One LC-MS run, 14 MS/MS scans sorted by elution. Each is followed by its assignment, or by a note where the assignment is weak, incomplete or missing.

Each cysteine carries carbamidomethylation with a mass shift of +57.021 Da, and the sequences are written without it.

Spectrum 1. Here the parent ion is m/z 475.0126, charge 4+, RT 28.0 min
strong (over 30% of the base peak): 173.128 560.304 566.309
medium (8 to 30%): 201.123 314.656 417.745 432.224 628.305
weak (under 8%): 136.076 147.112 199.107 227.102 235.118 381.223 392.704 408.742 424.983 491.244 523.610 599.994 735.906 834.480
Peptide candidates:
  VTPEKQKDHPDLKPHK 0.90
Elemental formula: C84H137N25O25; Calculated monoisotopic mass: 1896.0217 Da; From protein: Uncharacterized protein (PP_0023, Q88RV6)
Peak assignments: 147.11 -> y1; 381.22 -> y3; 834.48 -> y7; 417.75 -> y7++; 735.91 -> y12++; 566.31 -> y14+++; 424.98 -> y14++++; 599.99 -> y15+++; 201.12 -> b2; 408.74 -> y7-H2O++; 173.13 -> a2; 199.11 -> int TP; 227.10 -> int PE; 235.12 -> int HP

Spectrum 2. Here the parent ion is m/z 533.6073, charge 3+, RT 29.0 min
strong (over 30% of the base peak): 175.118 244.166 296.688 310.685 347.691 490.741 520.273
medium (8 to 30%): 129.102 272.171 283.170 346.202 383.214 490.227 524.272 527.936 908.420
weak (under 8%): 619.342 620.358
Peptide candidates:
  LRGVGHACEVHHAR 0.90
Elemental formula: C66H107N27O18S; Calculated monoisotopic mass: 1597.8008 Da; From protein: L-serine ammonia-lyase (PP_2930, Q88IR9)
Peak assignments: 175.12 -> y1; 383.21 -> y3; 520.27 -> y4; 619.34 -> y5; 908.42 -> y7; 490.23 -> y8++; 620.36 -> b6; 310.69 -> b6++; 346.20 -> b7++; 490.74 -> b9++; 527.94 -> p-NH3+++

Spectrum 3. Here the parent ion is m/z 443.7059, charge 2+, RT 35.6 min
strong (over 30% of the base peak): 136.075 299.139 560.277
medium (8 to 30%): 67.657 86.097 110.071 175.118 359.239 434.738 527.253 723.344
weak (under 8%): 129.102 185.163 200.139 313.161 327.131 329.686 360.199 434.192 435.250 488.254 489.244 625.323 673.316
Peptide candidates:
  YYAEQGR 0.99
Elemental formula: C39H55N11O13; Calculated monoisotopic mass: 885.3981 Da; From protein: ATP phosphoribosyltransferase (hisG, Q88P87)
Peak assignments: 175.12 -> y1; 360.20 -> y3; 489.24 -> y4; 560.28 -> y5; 723.34 -> y6; 327.13 -> b2; 299.14 -> a2; 136.08 -> imm. Y

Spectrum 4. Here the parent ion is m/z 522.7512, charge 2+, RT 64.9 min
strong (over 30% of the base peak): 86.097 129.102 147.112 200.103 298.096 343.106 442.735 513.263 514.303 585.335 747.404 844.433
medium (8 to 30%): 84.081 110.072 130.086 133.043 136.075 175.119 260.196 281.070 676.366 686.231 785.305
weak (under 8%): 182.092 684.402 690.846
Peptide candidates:
  CHAAMDVLK 0.99
Elemental formula: C43H73N13O13S2; Calculated monoisotopic mass: 1043.4892 Da; From protein: Agmatine deiminase (aguA, Q88R68)
Peak assignments: 147.11 -> y1; 260.20 -> y2; 676.37 -> y6; 747.40 -> y7; 442.74 -> y8++; 298.10 -> b2; 686.23 -> b6; 785.31 -> b7; 129.10 -> y1-H2O; 130.09 -> y1-NH3; 133.04 -> a1; 84.08 -> imm. K-NH3; 86.10 -> imm. L/I; 110.07 -> imm. H

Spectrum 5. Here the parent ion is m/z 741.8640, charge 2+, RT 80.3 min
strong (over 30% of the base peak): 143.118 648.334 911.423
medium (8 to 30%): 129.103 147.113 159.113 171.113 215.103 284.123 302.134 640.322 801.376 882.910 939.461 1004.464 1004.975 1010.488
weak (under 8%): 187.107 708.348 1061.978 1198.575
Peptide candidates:
  GINSTAYQPGPYSK 0.90
Elemental formula: C66H99N17O22; Calculated monoisotopic mass: 1481.7151 Da; From protein: Glycine-betaine dioxygenase subunit (gbcA, Q88R19)
Peak assignments: 147.11 -> y1; 648.33 -> y6; 939.46 -> y8; 1010.49 -> y9; 1198.58 -> y11; 171.11 -> b2; 129.10 -> y1-H2O; 143.12 -> a2

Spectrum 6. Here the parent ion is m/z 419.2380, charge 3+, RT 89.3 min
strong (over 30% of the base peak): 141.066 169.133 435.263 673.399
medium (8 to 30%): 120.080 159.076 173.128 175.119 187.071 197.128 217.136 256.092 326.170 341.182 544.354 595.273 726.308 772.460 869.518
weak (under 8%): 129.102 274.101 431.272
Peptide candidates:
  ADSIPVEIAGKR 0.99
Elemental formula: C54H94N16O18; Calculated monoisotopic mass: 1254.6932 Da; From protein: Iron(III) iron ABC transporter, periplasmic iron-binding protein (fbpA, Q88CI5)
Peak assignments: 175.12 -> y1; 431.27 -> y4; 544.35 -> y5; 673.40 -> y6; 772.46 -> y7; 869.52 -> y8; 435.26 -> y8++; 187.07 -> b2; 274.10 -> b3; 256.09 -> b3-H2O; 159.08 -> a2; 169.13 -> int PV-CO; 197.13 -> int PV; 326.17 -> int PVE

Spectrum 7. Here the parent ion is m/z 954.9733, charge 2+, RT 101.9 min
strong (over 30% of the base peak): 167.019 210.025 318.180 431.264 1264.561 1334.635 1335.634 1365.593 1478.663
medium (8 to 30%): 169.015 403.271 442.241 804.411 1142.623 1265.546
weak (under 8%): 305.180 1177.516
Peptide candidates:
  VAFLITSDEEGPAHHGTK 0.90
Elemental formula: C84H129N23O28; Calculated monoisotopic mass: 1907.9377 Da; From protein: Succinyl-diaminopimelate desuccinylase (dapE, Q88MP5)
Peak assignments: 305.18 -> y3; 442.24 -> y4; 804.41 -> y8; 1177.52 -> y11; 1264.56 -> y12; 1365.59 -> y13; 1478.66 -> y14; 318.18 -> b3; 431.26 -> b4; 403.27 -> a4

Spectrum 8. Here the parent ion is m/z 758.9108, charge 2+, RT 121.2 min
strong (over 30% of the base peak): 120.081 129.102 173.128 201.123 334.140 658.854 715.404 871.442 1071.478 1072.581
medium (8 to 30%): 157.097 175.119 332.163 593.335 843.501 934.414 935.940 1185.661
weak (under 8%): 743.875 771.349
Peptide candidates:
  SLMLNDKGQLLER 0.85
  SLMINDKGQLLER 0.15
Elemental formula: C64H113N19O21S; Calculated monoisotopic mass: 1515.8079 Da; From protein: Sigma factor AlgU regulatory protein MucB (mucB, Q88MY9)
Peak assignments (first sequence): 175.12 -> y1; 715.40 -> y6; 843.50 -> y7; 1072.58 -> y9; 1185.66 -> y10; 593.34 -> y10++; 658.85 -> y11++; 201.12 -> b2; 332.16 -> b3; 173.13 -> a2

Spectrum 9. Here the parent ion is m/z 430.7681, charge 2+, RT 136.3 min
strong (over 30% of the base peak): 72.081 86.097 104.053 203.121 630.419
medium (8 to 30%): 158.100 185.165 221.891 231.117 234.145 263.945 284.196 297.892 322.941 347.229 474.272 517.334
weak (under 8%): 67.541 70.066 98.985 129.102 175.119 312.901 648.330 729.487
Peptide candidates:
  MVIGILSK 0.50
  MVIGIISK 0.50
Peak assignments (first sequence): 234.15 -> y2; 347.23 -> y3; 517.33 -> y5; 630.42 -> y6; 729.49 -> y7; 231.12 -> b2; 129.10 -> y1-H2O; 203.12 -> a2; 284.20 -> int IGI; 72.08 -> imm. V; 86.10 -> imm. L/I; 104.05 -> imm. M

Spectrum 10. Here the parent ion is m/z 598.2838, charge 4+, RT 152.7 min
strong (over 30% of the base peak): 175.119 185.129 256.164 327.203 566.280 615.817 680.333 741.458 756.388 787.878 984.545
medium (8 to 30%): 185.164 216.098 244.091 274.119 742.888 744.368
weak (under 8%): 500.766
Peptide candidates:
  ADQAMDALSQEVMARPEADSVR 0.90
Elemental formula: C96H160N30O37S2; Calculated monoisotopic mass: 2389.1002 Da; From protein: Methyl-accepting chemotaxis protein McpS (mcpS, Q88E10)
Peak assignments: 175.12 -> y1; 500.77 -> y9++; 566.28 -> y10++; 615.82 -> y11++; 680.33 -> y12++; 744.37 -> y13++; 787.88 -> y14++; 185.13 -> int AL; 216.10 -> int SQ; 244.09 -> int DQ

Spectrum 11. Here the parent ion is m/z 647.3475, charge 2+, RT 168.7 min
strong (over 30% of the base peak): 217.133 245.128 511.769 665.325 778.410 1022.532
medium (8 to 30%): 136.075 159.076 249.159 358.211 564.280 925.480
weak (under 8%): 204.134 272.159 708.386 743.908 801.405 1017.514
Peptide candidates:
  TGIPFITTQMGK 0.99
Elemental formula: C58H96N14O17S; Calculated monoisotopic mass: 1292.6799 Da; From protein: Acetolactate synthase (PP_1157, Q877U6)
Peak assignments: 204.13 -> y2; 564.28 -> y5; 665.33 -> y6; 778.41 -> y7; 925.48 -> y8; 1022.53 -> y9; 511.77 -> y9++; 159.08 -> b2; 272.16 -> b3; 217.13 -> int PF-CO; 245.13 -> int PF; 358.21 -> int IPF

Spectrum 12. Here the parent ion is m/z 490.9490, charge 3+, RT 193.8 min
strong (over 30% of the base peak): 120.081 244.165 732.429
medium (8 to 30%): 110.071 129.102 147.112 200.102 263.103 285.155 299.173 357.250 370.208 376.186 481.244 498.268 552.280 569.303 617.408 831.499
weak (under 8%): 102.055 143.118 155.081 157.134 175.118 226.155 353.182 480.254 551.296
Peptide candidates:
  QAVAQAAVDFILPK 0.99
Elemental formula: C68H111N17O19; Calculated monoisotopic mass: 1469.8242 Da; From protein: Ribose-5-phosphate isomerase A (rpiA, Q88CN0)
Peak assignments: 147.11 -> y1; 244.17 -> y2; 357.25 -> y3; 617.41 -> y5; 732.43 -> y6; 831.50 -> y7; 200.10 -> b2; 299.17 -> b3; 370.21 -> b4; 498.27 -> b5; 569.30 -> b6; 129.10 -> y1-H2O; 226.16 -> y2-H2O; 353.18 -> b4-NH3; 480.25 -> b5-H2O; 481.24 -> b5-NH3; 551.30 -> b6-H2O; 552.28 -> b6-NH3; 263.10 -> int DF; 376.19 -> int DFI; 120.08 -> imm. F

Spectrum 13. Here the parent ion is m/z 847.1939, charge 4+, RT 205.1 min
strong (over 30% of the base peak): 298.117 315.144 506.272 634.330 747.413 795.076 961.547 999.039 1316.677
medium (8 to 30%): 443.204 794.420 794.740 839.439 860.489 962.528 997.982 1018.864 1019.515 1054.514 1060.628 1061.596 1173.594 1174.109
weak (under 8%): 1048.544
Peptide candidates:
  WQQVNVDGLSYVHGDALSIDKVTLLQPYAR 0.90
Elemental formula: C153H237N41O46; Calculated monoisotopic mass: 3384.7466 Da; From protein: DUF748 domain-containing protein (PP_4704, Q88DW4)
Peak assignments: 506.27 -> y4; 634.33 -> y5; 747.41 -> y6; 860.49 -> y7; 961.55 -> y8; 1060.63 -> y9; 999.04 -> y18++; 839.44 -> y23+++; 315.14 -> b2; 443.20 -> b3; 298.12 -> b2-NH3

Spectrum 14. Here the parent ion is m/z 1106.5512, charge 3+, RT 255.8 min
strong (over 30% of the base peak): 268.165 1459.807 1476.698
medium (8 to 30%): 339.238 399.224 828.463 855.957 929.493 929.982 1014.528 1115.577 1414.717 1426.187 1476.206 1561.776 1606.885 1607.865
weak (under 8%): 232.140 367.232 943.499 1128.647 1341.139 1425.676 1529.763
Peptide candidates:
  VPAVTGLYAEFAHFADVDGELTADQQQVLGR 0.90
Elemental formula: C148H225N39O48; Calculated monoisotopic mass: 3316.6364 Da; From protein: Phosphoribosylformylglycinamidine synthase (purL, Q88P16)
Peak assignments: 232.14 -> y2; 828.46 -> y7; 943.50 -> y8; 1014.53 -> y9; 1115.58 -> y10; 1414.72 -> y13; 1529.76 -> y14; 1425.68 -> y26++; 1476.21 -> y27++; 268.17 -> b3; 367.23 -> b4; 339.24 -> a4; 1426.19 -> y26++ 13C; 1476.70 -> y27++ 13C

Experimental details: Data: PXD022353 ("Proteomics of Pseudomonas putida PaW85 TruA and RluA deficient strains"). The biological source of the sample is Pseudomonas putida KT2440. The study asks how loss of the tRNA pseudouridine synthases TruA or RluA changes the proteome of Pseudomonas putida, in relation to an elevated mutation frequency. Wild-type, truA deletion and rluA deletion strains were grown in three independent cultures each to mid-log phase and compared by label-free whole-cell proteomics. Experimental condition: strain: PaW85 (KT2440 isogenic); material: whole cells; genotype: truA deletion; medium: M9 glucose + casamino acids; time: mid-log phase. The enzyme used for digestion was trypsin. Instrument for these spectra: LTQ Orbitrap XL.